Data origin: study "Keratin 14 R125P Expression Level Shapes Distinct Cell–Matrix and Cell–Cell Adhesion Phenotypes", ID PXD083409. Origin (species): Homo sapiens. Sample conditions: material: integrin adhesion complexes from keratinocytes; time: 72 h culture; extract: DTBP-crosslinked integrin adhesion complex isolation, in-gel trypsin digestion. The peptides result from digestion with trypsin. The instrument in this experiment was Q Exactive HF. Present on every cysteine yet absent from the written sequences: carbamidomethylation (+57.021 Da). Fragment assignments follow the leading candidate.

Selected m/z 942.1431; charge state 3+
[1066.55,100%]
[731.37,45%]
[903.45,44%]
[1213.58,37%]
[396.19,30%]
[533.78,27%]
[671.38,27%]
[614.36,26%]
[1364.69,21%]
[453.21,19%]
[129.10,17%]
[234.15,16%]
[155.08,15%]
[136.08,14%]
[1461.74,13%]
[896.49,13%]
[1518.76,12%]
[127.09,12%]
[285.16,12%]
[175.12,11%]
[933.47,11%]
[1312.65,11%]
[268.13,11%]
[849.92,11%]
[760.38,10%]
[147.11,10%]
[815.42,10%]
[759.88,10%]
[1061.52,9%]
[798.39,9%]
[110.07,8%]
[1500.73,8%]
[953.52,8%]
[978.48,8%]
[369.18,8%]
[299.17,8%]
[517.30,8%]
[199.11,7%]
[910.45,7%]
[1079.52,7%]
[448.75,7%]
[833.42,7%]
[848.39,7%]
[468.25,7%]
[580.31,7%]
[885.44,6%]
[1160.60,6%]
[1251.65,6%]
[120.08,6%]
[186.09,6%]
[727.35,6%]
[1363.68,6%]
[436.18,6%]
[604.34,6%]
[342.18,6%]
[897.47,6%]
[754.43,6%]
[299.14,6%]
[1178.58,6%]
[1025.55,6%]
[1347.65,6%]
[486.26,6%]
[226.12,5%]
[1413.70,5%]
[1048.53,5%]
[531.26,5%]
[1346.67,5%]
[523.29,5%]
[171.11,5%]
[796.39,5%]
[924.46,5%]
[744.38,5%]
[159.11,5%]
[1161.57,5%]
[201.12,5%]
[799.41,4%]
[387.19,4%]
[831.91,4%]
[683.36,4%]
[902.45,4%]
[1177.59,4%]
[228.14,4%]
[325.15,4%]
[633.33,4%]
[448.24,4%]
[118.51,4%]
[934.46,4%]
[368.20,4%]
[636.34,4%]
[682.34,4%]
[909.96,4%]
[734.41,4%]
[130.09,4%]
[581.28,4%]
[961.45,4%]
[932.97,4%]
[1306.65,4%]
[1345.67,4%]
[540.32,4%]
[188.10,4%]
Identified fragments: 127.09 int(GP-28) | 129.10 y1-18 | 130.09 y1-17 | 136.08 immonium Y | 147.11 y1 | 155.08 int(GP) | 171.11 int(GL) | 186.09 b2 | 201.12 int(TV) | 226.12 int(PQ) | 228.14 int(VQ) | 234.15 y2 | 268.13 int(GPP[+15.9949]) | 285.16 int(VQG) | 299.14 int(P[+15.9949]GQ) | 299.17 b3 | 325.15 int(GPP[+15.9949]G) | 396.19 int(QGPP[+15.9949]) | 448.75 y9^2 | 453.21 int(P[+15.9949]GPQG) | 468.25 y10-18^2 | 517.30 y5 | 523.29 b5-17 | 533.78 y11^2 | 540.32 b5 | 580.31 b6-17 | 614.36 y6 | 671.38 y7 | 727.35 b7-17 | 731.37 y15^2 | 744.38 b7 | 759.88 y16^2 | 760.38 y16^2 13C | 798.39 b8-17 | 815.42 b8 | 896.49 y9 | 953.52 y10 | 961.45 b9-17 | 978.48 b9 | 1048.53 y11-18 | 1061.52 b10-18 | 1066.55 y11 | 1079.52 b10 | 1160.60 b11-18 | 1161.57 b11-17 | 1177.59 y12-17 | 1178.58 b11 | 1251.65 y13 | 1306.65 b12 | 1345.67 b13-18 | 1346.67 b13-17 | 1347.65 y14-17 | 1363.68 b13 | 1364.69 y14 | 1461.74 y15 | 1500.73 y16-18 | 1518.76 y16
Peptide call: QGLLQGM[+15.9949]AYTVQGPP[+15.9949]GQP[+15.9949]GPQGPP[+15.9949]GISK
Reliability: moderate, 75%
Measured neutral mass: 2823.407 Da